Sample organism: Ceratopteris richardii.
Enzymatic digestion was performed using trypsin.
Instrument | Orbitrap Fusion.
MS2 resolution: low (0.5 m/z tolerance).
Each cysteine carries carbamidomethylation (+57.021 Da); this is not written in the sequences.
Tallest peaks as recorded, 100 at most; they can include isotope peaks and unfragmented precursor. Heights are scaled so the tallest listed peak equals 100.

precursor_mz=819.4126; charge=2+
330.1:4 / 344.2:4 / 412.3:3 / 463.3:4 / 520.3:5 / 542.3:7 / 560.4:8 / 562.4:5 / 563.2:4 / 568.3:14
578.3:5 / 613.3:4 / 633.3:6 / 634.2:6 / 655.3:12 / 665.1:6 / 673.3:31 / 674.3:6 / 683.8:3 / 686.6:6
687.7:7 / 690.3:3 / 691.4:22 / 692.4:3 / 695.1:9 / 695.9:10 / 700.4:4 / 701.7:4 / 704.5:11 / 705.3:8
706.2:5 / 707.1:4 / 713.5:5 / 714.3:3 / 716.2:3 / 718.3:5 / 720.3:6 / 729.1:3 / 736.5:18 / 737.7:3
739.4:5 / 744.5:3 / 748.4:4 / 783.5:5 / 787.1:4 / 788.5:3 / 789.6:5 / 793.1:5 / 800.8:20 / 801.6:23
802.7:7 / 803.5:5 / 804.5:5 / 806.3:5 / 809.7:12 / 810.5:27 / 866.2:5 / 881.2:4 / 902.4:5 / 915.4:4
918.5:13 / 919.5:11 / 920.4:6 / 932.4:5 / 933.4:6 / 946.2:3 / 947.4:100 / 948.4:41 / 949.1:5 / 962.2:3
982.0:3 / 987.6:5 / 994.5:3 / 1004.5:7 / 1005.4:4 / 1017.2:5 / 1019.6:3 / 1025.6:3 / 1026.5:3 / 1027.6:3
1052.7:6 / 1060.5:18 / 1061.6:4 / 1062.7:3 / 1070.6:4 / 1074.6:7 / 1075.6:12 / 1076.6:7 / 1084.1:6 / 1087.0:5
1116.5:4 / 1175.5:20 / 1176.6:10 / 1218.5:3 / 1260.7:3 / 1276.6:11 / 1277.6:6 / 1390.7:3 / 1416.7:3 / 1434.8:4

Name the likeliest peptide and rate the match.
#1 FTLTDLPNPAGGSYGK, probability 99%

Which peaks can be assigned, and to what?
ion	m/z
b3-H2O	344.2
b4	463.3
b5-H2O	560.4
y6	568.3
b5	578.3
b6-H2O	673.3
b6-H2O M+1	674.3
b6	691.4
b6 M+1	692.4
y8-H2O	718.3
y8	736.5
b7	788.5
precursor-H2O²⁺	810.5
b8	902.4
y10	947.4
y10 M+1	948.4
y11	1060.5
y11 M+1	1061.6
b10	1070.6
y12	1175.5
y12 M+1	1176.6
y13	1276.6
y13 M+1	1277.6
b14-H2O	1416.7
b14	1434.8

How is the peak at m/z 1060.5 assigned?
Assignment for m/z 1060.5: y11, i.e. the last 11 residues (LPNPAGGSYGK), charge 1+.

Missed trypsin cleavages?
It has none.

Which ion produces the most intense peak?
The peak at m/z 947.4 is the ion y10, which here means the last 10 residues (PNPAGGSYGK), charge 1+.